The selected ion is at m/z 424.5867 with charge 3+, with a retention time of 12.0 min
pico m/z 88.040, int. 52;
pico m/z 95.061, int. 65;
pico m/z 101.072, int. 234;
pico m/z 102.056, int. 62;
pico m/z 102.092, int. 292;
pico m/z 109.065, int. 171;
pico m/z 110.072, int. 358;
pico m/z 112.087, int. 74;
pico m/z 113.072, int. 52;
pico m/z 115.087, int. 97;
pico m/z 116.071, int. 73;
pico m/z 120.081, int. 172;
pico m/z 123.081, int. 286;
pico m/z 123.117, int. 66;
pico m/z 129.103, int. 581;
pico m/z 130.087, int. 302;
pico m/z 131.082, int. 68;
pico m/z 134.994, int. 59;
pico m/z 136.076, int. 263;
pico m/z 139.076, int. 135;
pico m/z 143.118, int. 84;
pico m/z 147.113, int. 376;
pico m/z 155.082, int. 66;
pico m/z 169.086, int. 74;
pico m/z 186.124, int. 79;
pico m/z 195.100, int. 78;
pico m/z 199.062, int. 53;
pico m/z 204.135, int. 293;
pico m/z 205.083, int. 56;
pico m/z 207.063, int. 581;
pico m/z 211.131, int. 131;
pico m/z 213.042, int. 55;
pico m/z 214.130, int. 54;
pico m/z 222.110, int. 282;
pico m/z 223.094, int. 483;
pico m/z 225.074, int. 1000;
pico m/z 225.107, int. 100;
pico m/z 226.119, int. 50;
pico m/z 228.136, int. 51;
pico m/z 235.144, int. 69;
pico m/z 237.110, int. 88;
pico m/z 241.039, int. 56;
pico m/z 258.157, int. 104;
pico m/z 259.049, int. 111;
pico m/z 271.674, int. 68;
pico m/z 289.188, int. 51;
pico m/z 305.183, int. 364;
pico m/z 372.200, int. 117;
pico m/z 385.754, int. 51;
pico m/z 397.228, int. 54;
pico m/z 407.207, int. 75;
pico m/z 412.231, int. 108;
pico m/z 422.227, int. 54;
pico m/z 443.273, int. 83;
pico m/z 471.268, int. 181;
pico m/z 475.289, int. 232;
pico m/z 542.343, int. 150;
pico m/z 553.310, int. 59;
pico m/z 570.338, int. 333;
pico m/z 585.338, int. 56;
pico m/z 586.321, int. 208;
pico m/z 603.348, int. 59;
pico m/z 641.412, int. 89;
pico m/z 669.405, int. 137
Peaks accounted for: y1 +K = 147.113 | y2 +G = 204.135 | y3 +T = 305.183 | y5 +GI = 475.289 | y6 +Q = 603.348 | b3 +NTR = 372.200 | b4 +V = 471.268 | b5 +V = 570.338 | b6 +V = 669.405 | y1-H2O = 129.103 | y1-NH3 = 130.087 | y2-H2O = 186.124 | y6-H2O = 585.338 | y6-NH3 = 586.321 | b5-NH3 = 553.310 | a4 = 443.273 | a5 = 542.343 | a6 = 641.412 | immonium Q = 101.072 | immonium R-NH3 = 112.087
First choice: NTRVVVQGITGK, near certain
PTMs: none
Elemental formula: C54H98N18O17
Theoretical neutral mass: 1270.7357 Da
Precursor mass error: +2.0 ppm
Explained intensity: 39%
From protein: Succinate--CoA ligase [ADP-forming] subunit alpha (sucD, A0A0K2G850)
Position in protein: 8-19
Species: Nitrospira moscoviensis
Precursor neutral mass: 1270.738 Da

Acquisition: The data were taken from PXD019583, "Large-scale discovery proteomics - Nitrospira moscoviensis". The sample was prepared from Nitrospira moscoviensis. Sample details: strain: M-1; genome: NZ_CP011801.1; material: cells; medium: NOB mineral salts medium with nitrite; setting: membrane bioreactor, steady state; extract: membrane protein fraction (DDM solubilised). Protease: trypsin. Acquisition was done on Q Exactive.